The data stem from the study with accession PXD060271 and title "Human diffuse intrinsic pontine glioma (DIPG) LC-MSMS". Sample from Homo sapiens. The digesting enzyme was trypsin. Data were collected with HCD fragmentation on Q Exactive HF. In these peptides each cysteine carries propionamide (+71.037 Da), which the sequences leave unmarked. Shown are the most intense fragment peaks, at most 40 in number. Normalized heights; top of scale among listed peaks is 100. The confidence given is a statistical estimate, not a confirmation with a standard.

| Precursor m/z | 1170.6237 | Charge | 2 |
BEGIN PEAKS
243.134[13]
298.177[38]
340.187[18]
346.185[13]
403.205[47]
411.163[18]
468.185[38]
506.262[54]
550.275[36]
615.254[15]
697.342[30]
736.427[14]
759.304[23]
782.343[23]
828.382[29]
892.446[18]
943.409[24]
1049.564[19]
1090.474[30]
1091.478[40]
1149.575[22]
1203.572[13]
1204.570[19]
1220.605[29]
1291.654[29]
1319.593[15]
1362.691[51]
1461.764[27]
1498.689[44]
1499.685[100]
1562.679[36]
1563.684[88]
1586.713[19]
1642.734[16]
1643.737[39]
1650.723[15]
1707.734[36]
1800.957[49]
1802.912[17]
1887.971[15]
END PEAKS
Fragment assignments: y4 at 506.262 | y8 at 892.446 | y11 +SAV at 1149.575 | y12 +A at 1220.605 | y13 +A at 1291.654 | y14 +A at 1362.691 | y15 +V at 1461.764 | y18 +PEL at 1800.957 | y19 +S at 1887.971 | y21++ +PL at 1049.564 | b2 +IE at 243.134 | b3 +P at 340.187 | int. PLS at 298.177
Peptide call: IEPLSPELVAAASAVADSLPFDK (confident)
Formula: C106H170N24O35
Calculated mass: 2339.2260 Da
Mass error: +2.9 ppm
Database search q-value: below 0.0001
Protein's organism: Homo sapiens
Observed mass: 2339.233 Da
Order taken from the database: I1-E2, P6-L8, S13-V15, A16-L19, P20-K23